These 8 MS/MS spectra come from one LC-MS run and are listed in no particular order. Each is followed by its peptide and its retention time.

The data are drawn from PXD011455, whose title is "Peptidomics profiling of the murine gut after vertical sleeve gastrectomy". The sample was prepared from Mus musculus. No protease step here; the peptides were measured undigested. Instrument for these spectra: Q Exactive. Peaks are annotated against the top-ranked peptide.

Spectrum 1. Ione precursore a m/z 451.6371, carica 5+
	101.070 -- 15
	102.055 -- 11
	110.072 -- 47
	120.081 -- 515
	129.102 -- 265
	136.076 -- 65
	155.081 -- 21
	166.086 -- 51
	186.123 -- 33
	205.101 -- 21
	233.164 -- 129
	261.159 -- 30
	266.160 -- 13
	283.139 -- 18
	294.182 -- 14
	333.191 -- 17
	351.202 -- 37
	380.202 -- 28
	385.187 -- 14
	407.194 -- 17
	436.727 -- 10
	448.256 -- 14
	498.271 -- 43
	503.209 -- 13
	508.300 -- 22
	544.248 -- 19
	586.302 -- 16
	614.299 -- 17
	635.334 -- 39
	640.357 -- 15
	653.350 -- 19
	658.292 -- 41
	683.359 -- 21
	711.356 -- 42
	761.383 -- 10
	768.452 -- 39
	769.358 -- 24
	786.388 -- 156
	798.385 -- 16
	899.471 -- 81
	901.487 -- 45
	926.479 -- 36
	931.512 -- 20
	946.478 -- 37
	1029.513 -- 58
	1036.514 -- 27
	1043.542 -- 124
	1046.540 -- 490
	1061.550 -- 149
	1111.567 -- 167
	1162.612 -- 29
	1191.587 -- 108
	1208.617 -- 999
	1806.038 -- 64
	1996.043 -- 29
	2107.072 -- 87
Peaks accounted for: y1 +F 166.086, y2 +K 294.182, y3 +G 351.202, y4 +F 498.271, y5 +H 635.334, y6 +Y 798.385, y7 +K 926.479, y9 +GQ 1111.567, y10 +P 1208.617, y17 2107.072, b2 +FL 261.159, b5 +KNH 640.357, b6 +K 768.452, b7 +Y 931.512, b8 +D 1046.540, b14+++ 586.302, y3-H2O 333.191, y10-NH3 1191.587, b3-H2O++ 186.123, b8-NH3 1029.513, a2 233.164, internal-PG 155.081, internal-HK 266.160, internal-PGQ 283.139, internal-KNH 380.202, internal-KYD 407.194, internal-KNHK 508.300, internal-HKYD 544.248, internal-PGQKYH 711.356, imm Q 101.070, imm H 110.072, imm F 120.081, imm Y 136.076
Best hit: FLKNHKYDPGQKYHFGKF
Chance of being right: 0.99
RT: 32.2 min

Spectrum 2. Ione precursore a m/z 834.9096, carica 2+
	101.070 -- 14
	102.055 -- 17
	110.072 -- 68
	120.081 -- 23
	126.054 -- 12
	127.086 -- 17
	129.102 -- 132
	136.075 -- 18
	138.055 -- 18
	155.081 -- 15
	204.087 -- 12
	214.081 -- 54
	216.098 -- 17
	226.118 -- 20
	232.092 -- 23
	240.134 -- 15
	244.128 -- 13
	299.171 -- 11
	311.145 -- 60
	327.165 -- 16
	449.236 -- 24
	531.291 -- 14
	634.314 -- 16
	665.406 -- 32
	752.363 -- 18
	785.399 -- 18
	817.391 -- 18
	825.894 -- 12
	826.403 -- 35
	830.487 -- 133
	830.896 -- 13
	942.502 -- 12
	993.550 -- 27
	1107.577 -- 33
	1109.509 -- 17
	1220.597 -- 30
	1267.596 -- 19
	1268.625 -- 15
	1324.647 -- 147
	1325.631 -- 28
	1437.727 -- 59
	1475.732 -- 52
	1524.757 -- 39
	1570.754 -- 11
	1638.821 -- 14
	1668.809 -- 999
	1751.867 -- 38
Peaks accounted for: y4 449.236, y7 +PRK 830.487, y8 +Y 993.550, y10++ +C[+57.0215]N 634.314, y11 +G 1324.647, y12 +L 1437.727, y13 +S 1524.757, b3 +GSS 232.092, b14++ 752.363, b3-H2O 214.081, b4-H2O 327.165, p-H2O++ 825.894, p-NH3++ 826.403, p 1668.809, internal-PRKPSV 665.406, imm F 120.081, imm Y 136.075
Best hit: GSSLGC[+57.0215]NYPRKPSVF
Chance of being right: 0.99
RT: 38.4 min

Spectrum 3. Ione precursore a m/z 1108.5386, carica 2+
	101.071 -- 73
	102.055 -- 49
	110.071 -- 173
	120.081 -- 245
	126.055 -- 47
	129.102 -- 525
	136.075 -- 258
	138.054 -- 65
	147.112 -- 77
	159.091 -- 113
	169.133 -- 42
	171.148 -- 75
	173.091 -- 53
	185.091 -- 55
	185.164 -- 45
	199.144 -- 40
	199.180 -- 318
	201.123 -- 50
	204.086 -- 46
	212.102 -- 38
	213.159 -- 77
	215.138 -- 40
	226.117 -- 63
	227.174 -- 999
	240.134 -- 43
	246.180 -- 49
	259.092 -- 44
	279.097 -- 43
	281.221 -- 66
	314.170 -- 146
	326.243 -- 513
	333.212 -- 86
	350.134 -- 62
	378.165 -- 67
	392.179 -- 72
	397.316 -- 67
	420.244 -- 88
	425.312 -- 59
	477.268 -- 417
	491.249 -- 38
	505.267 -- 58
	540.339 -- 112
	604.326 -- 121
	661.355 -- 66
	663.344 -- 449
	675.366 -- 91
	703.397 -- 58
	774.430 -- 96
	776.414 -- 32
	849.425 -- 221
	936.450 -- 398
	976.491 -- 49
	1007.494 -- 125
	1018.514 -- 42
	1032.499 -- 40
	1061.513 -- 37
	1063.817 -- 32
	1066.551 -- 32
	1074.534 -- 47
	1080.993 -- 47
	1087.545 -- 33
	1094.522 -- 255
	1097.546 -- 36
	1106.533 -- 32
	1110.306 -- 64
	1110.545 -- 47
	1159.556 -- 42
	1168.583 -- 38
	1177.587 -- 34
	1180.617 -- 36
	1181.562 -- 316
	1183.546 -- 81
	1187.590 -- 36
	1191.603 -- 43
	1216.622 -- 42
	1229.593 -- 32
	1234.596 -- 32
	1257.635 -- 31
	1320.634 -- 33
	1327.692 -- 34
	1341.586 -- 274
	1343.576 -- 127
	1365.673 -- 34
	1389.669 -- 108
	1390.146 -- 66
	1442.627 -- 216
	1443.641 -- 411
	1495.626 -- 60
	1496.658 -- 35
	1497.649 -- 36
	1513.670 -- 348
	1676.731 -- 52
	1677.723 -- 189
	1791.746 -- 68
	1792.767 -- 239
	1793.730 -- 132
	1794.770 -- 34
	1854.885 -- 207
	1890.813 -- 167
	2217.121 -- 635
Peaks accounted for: y1 +K 147.112, y2 +V 246.180, y3 +S 333.212, y4 +S 420.244, y5 +G 477.268, y6 +W 663.344, y7 +W 849.425, y8 +S 936.450, y9 +A 1007.494, y10 +S 1094.522, y11 +S 1181.562, y12 +C[+57.0215] 1341.586, y13 +T 1442.627, y14 +A 1513.670, y15 +Y 1676.731, y16 +D 1791.746, y17 +V 1890.813, b2 +LL 227.174, b3 +V 326.243, b4 +V 425.312, b5 +D 540.339, b6 +Y 703.397, b7 +A 774.430, y1-H2O 129.102, y14-NH3 1496.658, a2 199.180, a4 397.316, internal-VV-CO 171.148, internal-AT 173.091, internal-LV-CO 185.164, internal-VV 199.144, internal-LV 213.159, internal-DY 279.097, internal-VVD 314.170, internal-DYA 350.134, internal-VDY 378.165, imm Y 136.075, imm W 159.091, y14-NH3 isotope 1497.649
Best hit: LLVVDYATC[+57.0215]SSASWWGSSVK
Chance of being right: 0.99
RT: 66.4 min

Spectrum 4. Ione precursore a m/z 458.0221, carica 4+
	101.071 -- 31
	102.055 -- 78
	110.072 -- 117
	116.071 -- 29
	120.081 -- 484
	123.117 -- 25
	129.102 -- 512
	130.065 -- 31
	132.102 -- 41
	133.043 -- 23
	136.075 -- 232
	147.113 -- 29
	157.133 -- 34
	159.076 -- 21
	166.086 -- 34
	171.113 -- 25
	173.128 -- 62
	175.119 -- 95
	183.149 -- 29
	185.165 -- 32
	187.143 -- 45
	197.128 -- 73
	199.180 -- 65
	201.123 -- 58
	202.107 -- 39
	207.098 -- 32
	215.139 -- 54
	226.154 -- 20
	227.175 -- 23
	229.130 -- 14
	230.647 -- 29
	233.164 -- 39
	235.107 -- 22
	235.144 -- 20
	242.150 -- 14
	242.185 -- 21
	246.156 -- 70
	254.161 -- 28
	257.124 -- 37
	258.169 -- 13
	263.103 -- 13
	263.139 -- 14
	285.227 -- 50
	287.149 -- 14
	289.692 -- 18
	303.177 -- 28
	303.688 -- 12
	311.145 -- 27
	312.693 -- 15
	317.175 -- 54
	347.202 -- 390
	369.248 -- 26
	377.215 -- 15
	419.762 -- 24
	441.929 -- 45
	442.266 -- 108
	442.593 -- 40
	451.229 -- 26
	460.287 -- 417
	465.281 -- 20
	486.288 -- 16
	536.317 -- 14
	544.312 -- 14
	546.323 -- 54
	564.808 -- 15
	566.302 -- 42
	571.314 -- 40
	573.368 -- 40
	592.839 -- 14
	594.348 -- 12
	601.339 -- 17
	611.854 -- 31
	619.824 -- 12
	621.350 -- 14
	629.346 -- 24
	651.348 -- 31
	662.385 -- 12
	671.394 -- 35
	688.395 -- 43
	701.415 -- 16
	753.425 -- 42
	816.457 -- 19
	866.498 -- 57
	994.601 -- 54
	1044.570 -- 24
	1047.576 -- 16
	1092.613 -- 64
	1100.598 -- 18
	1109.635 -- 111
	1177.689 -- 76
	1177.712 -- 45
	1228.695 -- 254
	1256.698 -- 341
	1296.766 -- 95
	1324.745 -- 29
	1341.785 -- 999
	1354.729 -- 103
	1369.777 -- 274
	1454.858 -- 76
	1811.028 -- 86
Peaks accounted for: y1 +R 175.119, y2 +A 246.156, y3 +T 347.202, y4 +L 460.287, y4++ 230.647, y5 +L 573.368, b2 +PR 254.161, b5++ +KIE 312.693, b6 +E 753.425, b6++ 377.215, b7 +I 866.498, b8 +K 994.601, b9 +D 1109.635, b10 +F 1256.698, b11 +L 1369.777, y2-NH3 229.130, b5-H2O++ 303.688, b9-NH3 1092.613, a10 1228.695, a11 1341.785, imm E 102.055, imm F 120.081
Best hit: PRKIEEIKDFLLTAR
Chance of being right: 0.99
RT: 46.9 min

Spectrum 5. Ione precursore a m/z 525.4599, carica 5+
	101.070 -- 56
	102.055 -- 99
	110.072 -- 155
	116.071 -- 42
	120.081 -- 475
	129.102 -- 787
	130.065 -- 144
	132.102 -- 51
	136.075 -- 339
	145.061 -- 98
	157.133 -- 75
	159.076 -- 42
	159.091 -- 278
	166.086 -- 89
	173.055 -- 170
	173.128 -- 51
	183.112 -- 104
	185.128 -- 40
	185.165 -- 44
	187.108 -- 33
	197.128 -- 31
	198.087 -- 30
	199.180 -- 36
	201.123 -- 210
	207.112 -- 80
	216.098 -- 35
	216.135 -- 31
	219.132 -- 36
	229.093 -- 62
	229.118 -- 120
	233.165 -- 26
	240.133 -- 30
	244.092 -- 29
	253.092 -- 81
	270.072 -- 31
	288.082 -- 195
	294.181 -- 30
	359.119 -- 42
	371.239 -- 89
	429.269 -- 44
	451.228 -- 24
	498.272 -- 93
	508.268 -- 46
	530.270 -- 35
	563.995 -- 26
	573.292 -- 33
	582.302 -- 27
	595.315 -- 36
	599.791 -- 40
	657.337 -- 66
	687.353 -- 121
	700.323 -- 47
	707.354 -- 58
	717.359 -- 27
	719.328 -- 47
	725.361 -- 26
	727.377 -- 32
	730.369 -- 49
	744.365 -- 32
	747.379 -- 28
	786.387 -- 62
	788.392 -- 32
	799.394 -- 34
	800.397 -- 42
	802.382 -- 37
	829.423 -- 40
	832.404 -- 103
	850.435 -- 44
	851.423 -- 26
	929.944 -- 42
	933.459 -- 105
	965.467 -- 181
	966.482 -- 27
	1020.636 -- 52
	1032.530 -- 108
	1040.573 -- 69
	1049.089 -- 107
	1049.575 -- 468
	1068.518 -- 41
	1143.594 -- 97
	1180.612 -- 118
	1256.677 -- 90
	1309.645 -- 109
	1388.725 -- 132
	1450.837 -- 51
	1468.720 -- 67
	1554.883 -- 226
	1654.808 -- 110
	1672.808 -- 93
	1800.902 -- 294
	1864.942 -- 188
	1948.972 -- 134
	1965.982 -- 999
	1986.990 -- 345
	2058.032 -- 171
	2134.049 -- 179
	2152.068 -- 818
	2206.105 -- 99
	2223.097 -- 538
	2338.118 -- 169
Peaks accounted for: y1 +F 166.086, y2 +K 294.181, y4 +FG 498.272, y6 +SD 700.323, y8 +HK 965.467, y10 +SK 1180.612, y11 +E 1309.645, y15 1864.942, y16 +T 1965.982, y17 +W 2152.068, y18 +A 2223.097, y19 +D 2338.118, b2 +LD 229.118, y10-NH3++ 582.302, y16-NH3 1948.972, y17-H2O 2134.049, y18-NH3 2206.105, a2 201.123, internal-DG-CO 145.061, internal-DG 173.055, internal-TN-H2O 198.087, internal-TN 216.098, internal-SK 216.135, internal-GDA 244.092, internal-DGD 288.082, internal-DGDA 359.119, imm E 102.055, imm H 110.072, imm F 120.081, imm W 159.091
Best hit: LDGDAWTNRWVESKHKSDFGKF
Chance of being right: 0.99
RT: 44.8 min

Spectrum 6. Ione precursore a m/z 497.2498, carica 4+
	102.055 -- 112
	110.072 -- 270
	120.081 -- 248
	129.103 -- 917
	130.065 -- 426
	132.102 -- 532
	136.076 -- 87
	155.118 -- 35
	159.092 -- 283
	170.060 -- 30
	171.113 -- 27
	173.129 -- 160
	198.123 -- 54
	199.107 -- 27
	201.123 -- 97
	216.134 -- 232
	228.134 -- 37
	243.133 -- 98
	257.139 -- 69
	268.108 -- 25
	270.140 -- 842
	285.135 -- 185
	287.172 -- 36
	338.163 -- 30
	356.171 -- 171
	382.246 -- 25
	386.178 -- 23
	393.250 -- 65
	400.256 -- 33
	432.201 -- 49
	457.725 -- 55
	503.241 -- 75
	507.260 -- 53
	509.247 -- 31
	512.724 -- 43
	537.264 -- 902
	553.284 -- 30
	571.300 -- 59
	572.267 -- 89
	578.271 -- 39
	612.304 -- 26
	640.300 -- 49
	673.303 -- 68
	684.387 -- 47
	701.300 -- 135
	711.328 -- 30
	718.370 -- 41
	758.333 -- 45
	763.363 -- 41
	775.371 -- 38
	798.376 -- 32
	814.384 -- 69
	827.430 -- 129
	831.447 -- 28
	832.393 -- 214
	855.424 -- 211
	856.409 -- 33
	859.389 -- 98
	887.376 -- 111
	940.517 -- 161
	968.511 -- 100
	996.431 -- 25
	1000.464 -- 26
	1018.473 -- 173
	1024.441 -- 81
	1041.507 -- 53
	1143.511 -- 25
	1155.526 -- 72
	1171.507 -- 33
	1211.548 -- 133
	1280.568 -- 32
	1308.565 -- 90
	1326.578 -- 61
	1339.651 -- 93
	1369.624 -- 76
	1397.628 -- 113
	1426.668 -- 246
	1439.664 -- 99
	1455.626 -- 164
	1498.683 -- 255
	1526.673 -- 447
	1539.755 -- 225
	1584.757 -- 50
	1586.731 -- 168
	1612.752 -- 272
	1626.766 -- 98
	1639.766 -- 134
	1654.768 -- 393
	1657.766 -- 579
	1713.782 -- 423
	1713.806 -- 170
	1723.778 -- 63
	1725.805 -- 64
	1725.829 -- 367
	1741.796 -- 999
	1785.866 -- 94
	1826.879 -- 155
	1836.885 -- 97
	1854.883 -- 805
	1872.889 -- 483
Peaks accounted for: y1 +L 132.102, y6 775.371, y7 +G 832.393, y8 +W 1018.473, y9 +H 1155.526, y9++ 578.271, y11 +HF 1439.664, y12 +F 1586.731, y13 +A 1657.766, y14 +K 1785.866, y15 +S 1872.889, b2 +IS 201.123, b4 +KA 400.256, b6 +FH 684.387, b7 +F 831.447, b8 +H 968.511, b13 1539.755, b14 +W 1725.829, b15 +E 1854.883, y2-H2O 243.133, y7-H2O 814.384, y8-H2O 1000.464, y11-H2O++ 711.328, y13-H2O 1639.766, b4-H2O 382.246, b15-H2O 1836.885, a2 173.129, a8 940.517, a15 1826.879, internal-SKA 287.172, internal-AFH 356.171, internal-GGRD 386.178, internal-FHF 432.201, internal-AFHF 503.241, imm E 102.055, imm H 110.072, imm F 120.081, imm W 159.092
Best hit: ISKAFHFHWGGRDWEL
Chance of being right: 0.99
RT: 55.0 min

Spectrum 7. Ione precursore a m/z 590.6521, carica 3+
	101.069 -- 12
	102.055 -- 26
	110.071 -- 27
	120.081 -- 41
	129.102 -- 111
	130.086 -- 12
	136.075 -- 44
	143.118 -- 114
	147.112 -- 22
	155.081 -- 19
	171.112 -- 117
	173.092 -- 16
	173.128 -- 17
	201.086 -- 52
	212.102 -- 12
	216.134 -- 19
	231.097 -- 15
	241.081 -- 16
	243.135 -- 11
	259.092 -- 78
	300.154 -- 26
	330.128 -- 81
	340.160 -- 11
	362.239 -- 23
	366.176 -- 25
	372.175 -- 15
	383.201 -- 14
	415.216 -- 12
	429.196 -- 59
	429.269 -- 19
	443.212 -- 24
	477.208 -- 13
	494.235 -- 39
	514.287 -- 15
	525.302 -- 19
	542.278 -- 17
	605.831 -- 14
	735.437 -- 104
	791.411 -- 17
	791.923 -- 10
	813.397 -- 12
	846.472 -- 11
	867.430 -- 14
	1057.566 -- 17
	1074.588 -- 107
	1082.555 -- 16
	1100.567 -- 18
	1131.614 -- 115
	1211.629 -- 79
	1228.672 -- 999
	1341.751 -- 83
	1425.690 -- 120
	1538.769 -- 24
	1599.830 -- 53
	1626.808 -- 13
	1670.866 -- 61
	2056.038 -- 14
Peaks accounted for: y1 +K 147.112, y3 +SK 362.239, y4 +Y 525.302, y6 +PL 735.437, y9 +PNQ 1074.588, y10 +G 1131.614, y11 +P 1228.672, y12 +I 1341.751, y14 +EE 1599.830, y15 +A 1670.866, b2 +VA 171.112, b3 +E 300.154, b4 +E 429.196, b5 +I 542.278, y1-H2O 129.102, y1-NH3 130.086, y7-NH3 846.472, y9-NH3 1057.566, y11-NH3 1211.629, y11-H2O++ 605.831, y14-H2O++ 791.411, a2 143.118, a5 514.287, internal-PG 155.081, internal-AE-CO 173.092, internal-AE 201.086, internal-PN 212.102, internal-SK 216.134, internal-EE-CO 231.097, internal-EE-H2O 241.081, internal-EI 243.135, internal-EE 259.092, internal-AEE 330.128, internal-PNQ 340.160, internal-PGPN 366.176, internal-EEI 372.175, internal-AEEI 443.212, internal-PGPNQ 494.235, imm Q 101.069, imm E 102.055, imm Y 136.075
Best hit: VAEEIPGPNQPLYSKK
Chance of being right: 0.99
RT: 38.0 min

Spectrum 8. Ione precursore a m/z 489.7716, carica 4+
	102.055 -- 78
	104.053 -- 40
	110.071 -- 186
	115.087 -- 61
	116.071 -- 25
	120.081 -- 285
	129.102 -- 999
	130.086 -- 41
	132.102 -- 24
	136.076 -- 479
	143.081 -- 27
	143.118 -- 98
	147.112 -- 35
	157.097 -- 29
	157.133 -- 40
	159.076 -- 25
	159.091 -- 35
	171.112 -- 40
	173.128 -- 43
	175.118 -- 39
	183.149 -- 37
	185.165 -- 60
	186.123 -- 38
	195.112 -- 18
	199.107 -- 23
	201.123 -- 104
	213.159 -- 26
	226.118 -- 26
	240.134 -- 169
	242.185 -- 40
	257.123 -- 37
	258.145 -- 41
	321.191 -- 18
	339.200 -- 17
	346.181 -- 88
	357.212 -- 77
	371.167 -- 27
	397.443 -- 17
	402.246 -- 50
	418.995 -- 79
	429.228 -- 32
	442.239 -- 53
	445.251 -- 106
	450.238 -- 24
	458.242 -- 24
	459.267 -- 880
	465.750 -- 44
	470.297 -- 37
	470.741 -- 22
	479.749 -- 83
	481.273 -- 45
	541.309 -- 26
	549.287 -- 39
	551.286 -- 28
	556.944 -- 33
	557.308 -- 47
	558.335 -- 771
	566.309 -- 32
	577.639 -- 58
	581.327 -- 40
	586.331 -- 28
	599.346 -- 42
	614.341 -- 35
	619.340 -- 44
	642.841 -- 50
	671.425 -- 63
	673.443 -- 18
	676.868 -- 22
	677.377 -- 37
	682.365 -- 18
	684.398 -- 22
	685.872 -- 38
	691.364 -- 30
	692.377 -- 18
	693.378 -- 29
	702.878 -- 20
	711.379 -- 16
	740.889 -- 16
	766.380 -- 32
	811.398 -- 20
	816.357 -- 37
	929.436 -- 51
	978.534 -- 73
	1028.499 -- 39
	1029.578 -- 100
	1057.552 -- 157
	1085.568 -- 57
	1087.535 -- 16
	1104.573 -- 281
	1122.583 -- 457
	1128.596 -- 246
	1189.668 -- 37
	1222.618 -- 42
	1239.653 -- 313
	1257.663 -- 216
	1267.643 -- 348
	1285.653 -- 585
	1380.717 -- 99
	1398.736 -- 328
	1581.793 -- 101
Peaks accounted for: y1 +L 132.102, y3 +NR 402.246, y4 +G 459.267, y5 +V 558.335, y6 +L 671.425, b2 +EK 258.145, b3 +V 357.212, b4 +L 470.297, b10 1122.583, b11 +Y 1285.653, b12 +L 1398.736, y4-NH3 442.239, y5-NH3 541.309, b2-H2O 240.134, b3-H2O 339.200, b10-H2O 1104.573, b11-H2O 1267.643, b12-H2O 1380.717, b12-NH3++ 691.364, b13-NH3++ 740.889, a1 102.055, a11 1257.663, p++ 978.534, internal-VG-CO 129.102, internal-VG 157.097, internal-VL-CO 185.165, internal-VL 213.159, internal-LK 242.185, imm H 110.071, imm Y 136.076
Best hit: EKVLKSHGQDYLVGNRL
Chance of being right: 0.99
RT: 32.7 min